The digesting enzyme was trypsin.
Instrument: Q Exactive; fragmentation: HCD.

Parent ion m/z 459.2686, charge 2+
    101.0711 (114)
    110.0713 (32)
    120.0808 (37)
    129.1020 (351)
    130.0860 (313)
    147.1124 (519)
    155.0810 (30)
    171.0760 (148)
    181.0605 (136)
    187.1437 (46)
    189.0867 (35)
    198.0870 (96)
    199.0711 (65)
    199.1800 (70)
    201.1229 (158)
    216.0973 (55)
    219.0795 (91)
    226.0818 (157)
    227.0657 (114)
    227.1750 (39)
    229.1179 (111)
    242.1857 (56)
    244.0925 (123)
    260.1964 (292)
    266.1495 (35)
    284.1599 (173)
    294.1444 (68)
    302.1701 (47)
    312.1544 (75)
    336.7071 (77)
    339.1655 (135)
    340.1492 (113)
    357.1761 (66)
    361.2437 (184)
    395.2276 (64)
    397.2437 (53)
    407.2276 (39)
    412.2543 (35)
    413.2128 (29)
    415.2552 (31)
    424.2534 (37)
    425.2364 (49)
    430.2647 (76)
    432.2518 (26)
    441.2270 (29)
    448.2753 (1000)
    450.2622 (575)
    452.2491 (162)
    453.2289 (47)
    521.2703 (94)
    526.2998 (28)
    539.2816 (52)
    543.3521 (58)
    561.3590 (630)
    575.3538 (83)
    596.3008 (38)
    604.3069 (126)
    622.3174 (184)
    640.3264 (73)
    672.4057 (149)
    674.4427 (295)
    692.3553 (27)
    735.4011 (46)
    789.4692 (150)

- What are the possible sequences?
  {"QDLLSTLK": "95%"}

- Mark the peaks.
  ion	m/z
y4	448.28
y5	561.36
precursor-H2O++	450.26
y1	147.11
y1-H2O	129.10
y1-NH3	130.09
y6	674.44
y2	260.20
y3	361.24
internal LST-H2O	284.16
b4-H2O	452.25
internal LS	201.12
b2-H2O	226.08
y7	789.47
internal ST-H2O	171.08
b3-H2O	339.17
b2	244.09
b2-NH3	227.07
a1	101.07
b3-NH3	340.15
internal DL	229.12
y4-H2O	430.26
b6-H2O	640.33
internal LL-CO	199.18
b3	357.18
y5-H2O	543.35
y2-H2O	242.19
a2	216.10
b5-H2O	539.28
internal LST	302.17
b4-NH3	453.23
internal LL	227.18
internal ST	189.09
internal LLST	415.26

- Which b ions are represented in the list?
  b2 and b3.

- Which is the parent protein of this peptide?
  Dystrophin (DMD, P11532), residues 625 to 632; it is shared, with other genes numbering 1.

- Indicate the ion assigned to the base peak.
  Peak m/z 448.2753 -> y4: the last 4 residues (STLK), charge 1+.